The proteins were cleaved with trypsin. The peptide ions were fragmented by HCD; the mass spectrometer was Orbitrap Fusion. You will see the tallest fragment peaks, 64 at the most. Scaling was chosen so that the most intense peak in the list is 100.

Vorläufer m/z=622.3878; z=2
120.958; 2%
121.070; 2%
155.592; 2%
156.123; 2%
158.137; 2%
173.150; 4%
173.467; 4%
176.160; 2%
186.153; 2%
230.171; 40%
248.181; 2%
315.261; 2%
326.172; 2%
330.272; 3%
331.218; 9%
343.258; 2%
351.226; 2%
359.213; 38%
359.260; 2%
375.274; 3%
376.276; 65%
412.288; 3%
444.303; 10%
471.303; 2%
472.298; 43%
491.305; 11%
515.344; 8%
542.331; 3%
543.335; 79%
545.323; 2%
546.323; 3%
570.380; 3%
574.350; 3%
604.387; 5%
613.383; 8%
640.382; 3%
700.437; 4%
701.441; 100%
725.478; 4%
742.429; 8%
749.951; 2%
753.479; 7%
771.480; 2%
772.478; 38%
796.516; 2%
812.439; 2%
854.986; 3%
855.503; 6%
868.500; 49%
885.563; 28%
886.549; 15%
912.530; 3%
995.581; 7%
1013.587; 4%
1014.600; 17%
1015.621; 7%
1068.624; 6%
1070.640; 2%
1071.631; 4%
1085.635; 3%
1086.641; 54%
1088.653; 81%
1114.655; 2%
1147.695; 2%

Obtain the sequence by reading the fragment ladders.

The precursor has m/z 622.3878 and charge 2+, which gives a neutral mass of 1242.761 Da.

Here is the y series, read from the C-terminus and starting from water plus a proton (19.018):
y1 376.276: +357.258 = K(+229.16)
y2 491.305: +115.029 = D
y3 604.387: +113.082 = L/I
y4 701.441: +97.054 = P
y5 772.478: +71.037 = A
y6 885.563: +113.085 = L/I
End of the y ladder to MH+: 358.21 = E with the terminal +229.16

b ladder (N-terminus first), start = proton (1.007):
b1 359.213: +358.206 = E with the terminal +229.16
b2 472.298: +113.085 = L/I
b3 543.335: +71.037 = A
b5 753.479: +210.144 = a mass that would fit L/I + P
b6 868.500: +115.021 = D
Going from the last b ion to the whole peptide (MH+ minus water): 357.26 = K(+229.16)

The peptide (+229.16)-ELAPLDK(+229.16) is the match, with a theoretical mass of 1242.759 Da. These steps cannot tell L from I.

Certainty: very high
Identified fragments:
701.441,y4
543.335,b3
376.276,y1
868.500,b6
472.298,b2
230.171,intact tag
359.213,b1
772.478,y5
885.563,y6
491.305,y2
444.303,a2
331.218,a1
515.344,a3
613.383,prec-H2O 2+
753.479,b5
604.387,y3
725.478,a5
351.226,y4 2+
326.172,internal-PLD